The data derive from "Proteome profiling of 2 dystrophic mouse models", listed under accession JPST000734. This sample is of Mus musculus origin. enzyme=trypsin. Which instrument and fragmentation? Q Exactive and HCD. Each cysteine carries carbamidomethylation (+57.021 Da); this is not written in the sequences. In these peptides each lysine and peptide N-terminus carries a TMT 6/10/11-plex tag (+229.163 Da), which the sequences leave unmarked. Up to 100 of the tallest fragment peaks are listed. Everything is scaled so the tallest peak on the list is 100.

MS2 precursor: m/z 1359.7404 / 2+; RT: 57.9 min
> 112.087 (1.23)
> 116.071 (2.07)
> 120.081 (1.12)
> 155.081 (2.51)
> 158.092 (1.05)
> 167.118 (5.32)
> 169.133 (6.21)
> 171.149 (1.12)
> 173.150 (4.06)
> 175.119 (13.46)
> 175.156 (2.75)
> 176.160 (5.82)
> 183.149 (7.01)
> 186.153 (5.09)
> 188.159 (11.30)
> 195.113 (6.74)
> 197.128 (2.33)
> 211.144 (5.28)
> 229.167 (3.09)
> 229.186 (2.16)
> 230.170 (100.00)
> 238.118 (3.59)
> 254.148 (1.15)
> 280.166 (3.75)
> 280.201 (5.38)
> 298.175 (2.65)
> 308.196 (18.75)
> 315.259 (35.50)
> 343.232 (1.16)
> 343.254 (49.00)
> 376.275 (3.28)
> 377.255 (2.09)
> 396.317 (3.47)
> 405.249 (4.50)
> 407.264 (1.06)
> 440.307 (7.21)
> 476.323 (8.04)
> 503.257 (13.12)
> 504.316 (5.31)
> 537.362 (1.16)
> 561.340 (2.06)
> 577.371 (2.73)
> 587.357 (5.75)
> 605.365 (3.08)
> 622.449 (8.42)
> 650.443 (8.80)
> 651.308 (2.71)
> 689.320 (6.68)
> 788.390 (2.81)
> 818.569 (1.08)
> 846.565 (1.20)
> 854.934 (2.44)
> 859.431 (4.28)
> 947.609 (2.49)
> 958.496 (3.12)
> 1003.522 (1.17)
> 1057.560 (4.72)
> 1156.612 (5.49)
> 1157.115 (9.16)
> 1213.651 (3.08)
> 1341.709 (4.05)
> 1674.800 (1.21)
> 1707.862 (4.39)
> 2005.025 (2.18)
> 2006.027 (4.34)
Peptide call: LPPLPVTPGM(ox)EGAGVVVAVGEGVGDR
Est. probability: 99%
Modifications: oxidation on M10
Molecular formula: C117[13C]4H201N30[15N]O37S
Monoisotopic mass: 2717.4625 Da
Species: Mus musculus
Observed mass: 2717.466 Da
Peak assignments:
  230.170 tag ion
  343.254 b1
  315.259 a1
  308.196 PPL internal
  175.119 y1
  503.257 y5
  650.443 b4
  622.449 a4
  440.307 b2
  689.320 y7
  504.316 PPLPV internal
  1057.560 y11
  405.249 PPLP internal
  1707.862 y19-CH4SO
  2006.027 y22-CH4SO+i
  859.431 y9
  1341.709 y15
  280.166 PVT-H2O internal
  958.496 y10
  1213.651 y13
  605.365 PPLPVT internal
  788.390 y8
  298.175 PVT internal
  947.609 b7
  2005.025 y22-CH4SO
  112.087 imm. R-NH3
  1674.800 y18
  846.565 b6
  537.362 b3
  818.569 a6
  407.264 PLPV internal
  158.092 y1-NH3